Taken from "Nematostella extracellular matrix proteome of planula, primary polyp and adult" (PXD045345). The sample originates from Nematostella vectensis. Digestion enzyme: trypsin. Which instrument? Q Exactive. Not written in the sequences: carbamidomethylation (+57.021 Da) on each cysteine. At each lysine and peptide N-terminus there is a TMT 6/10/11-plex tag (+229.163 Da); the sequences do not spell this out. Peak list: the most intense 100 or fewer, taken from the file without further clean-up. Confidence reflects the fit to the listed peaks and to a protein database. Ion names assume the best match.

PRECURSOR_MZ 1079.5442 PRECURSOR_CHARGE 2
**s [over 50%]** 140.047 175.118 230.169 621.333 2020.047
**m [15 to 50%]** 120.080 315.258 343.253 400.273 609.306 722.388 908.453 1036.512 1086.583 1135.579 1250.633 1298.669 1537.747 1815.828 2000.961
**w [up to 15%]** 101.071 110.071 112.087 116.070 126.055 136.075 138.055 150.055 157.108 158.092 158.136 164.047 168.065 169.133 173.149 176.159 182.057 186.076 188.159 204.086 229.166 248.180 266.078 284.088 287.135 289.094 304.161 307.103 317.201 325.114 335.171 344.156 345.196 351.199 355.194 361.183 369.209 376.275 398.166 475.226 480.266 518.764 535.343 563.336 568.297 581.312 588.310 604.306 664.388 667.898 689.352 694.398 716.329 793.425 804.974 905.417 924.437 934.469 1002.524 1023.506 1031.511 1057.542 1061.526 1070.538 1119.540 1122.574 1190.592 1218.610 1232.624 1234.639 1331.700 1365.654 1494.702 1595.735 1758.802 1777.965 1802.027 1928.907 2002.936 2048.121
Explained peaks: 175.118 -> y1 +R; 304.161 -> y2 +E; 361.183 -> y3 +G; 621.333 -> y5 +FI; 924.437 -> y8 +STD; 1023.506 -> y9 +V; 1122.574 -> y10 +V; 1250.633 -> y11 +Q; 1365.654 -> y12 +D; 1494.702 -> y13 +E; 1595.735 -> y14 +T; 1758.802 -> y15 +Y; 1815.828 -> y16 +G; 343.253 -> b1 +L; 400.273 -> b2 +G; 563.336 -> b3 +Y; 664.388 -> b4 +T; 793.425 -> b5 +E; 908.453 -> b6 +D; 1036.512 -> b7 +Q; 1135.579 -> b8 +V; 1234.639 -> b9 +V; 1537.747 -> b12 +STD; 157.108 -> y1-H2O; 158.092 -> y1-NH3; 287.135 -> y2-NH3; 344.156 -> y3-NH3; 604.306 -> y5-NH3; 1232.624 -> y11-H2O; 315.258 -> a1; 535.343 -> a3; 1070.538 -> precursor-H2O++; 101.071 -> imm Q; 112.087 -> imm R-NH3; 120.080 -> imm F; 136.075 -> imm Y; 230.169 -> whole tag
Peptide candidates:
1) LGYTEDQVVSTDFIGER | 99%
Mods: only the fixed ones; Chemical formula: C92[13C]4H149N22[15N]O33; Theoretical neutral mass: 2157.0793 Da; Backbone bonds with an ion: 13 of 16; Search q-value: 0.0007; Observed mass: 2157.074 Da; Stretches of unproven order: S10-D12, F13-I14